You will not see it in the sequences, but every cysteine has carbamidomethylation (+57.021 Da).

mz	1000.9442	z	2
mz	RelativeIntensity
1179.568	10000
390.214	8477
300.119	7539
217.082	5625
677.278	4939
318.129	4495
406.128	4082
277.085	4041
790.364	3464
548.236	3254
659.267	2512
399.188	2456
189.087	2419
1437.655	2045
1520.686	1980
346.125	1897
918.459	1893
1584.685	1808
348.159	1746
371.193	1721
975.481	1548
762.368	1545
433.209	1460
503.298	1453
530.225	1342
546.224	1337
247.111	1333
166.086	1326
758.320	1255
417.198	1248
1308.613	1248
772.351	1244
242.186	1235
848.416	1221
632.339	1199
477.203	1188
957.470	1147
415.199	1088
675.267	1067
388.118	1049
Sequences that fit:
1. SETVM(ox)EEPSFTDEIKGW - 99%
Modified residues: oxidation on M5
Molecular formula: C87H129N19O33S
Bond coverage: 10 of 16
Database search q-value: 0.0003
From protein: Putative UDP-glucuronosyltransferase ugt-46 (ugt-46, Q10941)
Location: 91-107
Order taken from the database: S1-E2, P8-F10, T11-D12, K15-W17
Fragment ions: 189.087 [a2], 217.082 [b2], 242.186 [int IK], 247.111 [int VM(ox)], 277.085 [int M(ox)E], 300.119 [b3-H2O], 318.129 [b3], 346.125 [int TDE], 348.159 [int TVM(ox)], 388.118 [int M(ox)EE-H2O], 390.214 [y3], 399.188 [b4-H2O], 406.128 [int M(ox)EE], 417.198 [b4], 433.209 [int PSFT], 477.203 [int ETVM(ox)], 503.298 [y4], 546.224 [b5-H2O], 548.236 [int PSFTD], 632.339 [y5], 675.267 [b6-H2O], 677.278 [int PSFTDE], 758.320 [b7-CH4SO], 848.416 [y7], 1179.568 [y10], 1308.613 [y11], 1437.655 [y12], 1520.686 [y13-CH4SO], 1584.685 [y13]

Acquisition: In terms of species, the sample is from Caenorhabditis elegans. Conditions of this sample: strain: syp-4::ha(ie29); gfp::cosa-1(meIs8); genotype: HA-tagged SYP-4, GFP-tagged COSA-1; material: meiotic nuclei from germline; time: young adult (48 hours after L1); medium: peptone-enriched nematode growth medium with E. coli OP50; treatment: bait: anti-HA antibody (SYP-4::HA); extract: anti-HA immunoprecipitation, in-gel digestion. The protease used was chymotrypsin.